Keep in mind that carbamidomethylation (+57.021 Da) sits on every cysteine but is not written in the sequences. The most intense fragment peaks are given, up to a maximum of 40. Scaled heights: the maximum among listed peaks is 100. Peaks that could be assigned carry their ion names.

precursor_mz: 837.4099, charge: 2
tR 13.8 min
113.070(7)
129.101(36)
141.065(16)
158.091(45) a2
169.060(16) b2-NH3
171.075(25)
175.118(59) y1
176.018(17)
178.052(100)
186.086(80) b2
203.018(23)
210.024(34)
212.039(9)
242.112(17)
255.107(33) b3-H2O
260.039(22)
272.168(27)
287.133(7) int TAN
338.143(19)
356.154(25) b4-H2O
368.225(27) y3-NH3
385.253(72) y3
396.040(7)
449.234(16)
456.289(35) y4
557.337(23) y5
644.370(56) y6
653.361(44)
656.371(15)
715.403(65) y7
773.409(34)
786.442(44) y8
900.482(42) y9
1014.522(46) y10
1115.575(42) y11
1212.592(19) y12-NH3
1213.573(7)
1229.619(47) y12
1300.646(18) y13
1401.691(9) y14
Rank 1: NASTANTNNAASTAPLR
How sure: 99%
Alternative assignments: -
Error: -4.6 ppm; Intensity explained: 63%; Bond coverage: 14 of 16; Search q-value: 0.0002; Source protein: DNA-directed RNA polymerase subunit beta (rpoB, Q9L0L0); Position in protein: 6-22; Species: Streptomyces coelicolor; Precursor neutral mass: 1672.805 Da

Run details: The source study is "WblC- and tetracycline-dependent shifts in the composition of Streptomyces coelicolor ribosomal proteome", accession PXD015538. The sample originates from Streptomyces coelicolor A3(2). Sample details: strain: A3(2); material: 70S ribosome fraction; genotype: wild type; treatment: untreated. The proteins were cleaved with trypsin. Note that the data were acquired on Q Exactive with HCD fragmentation.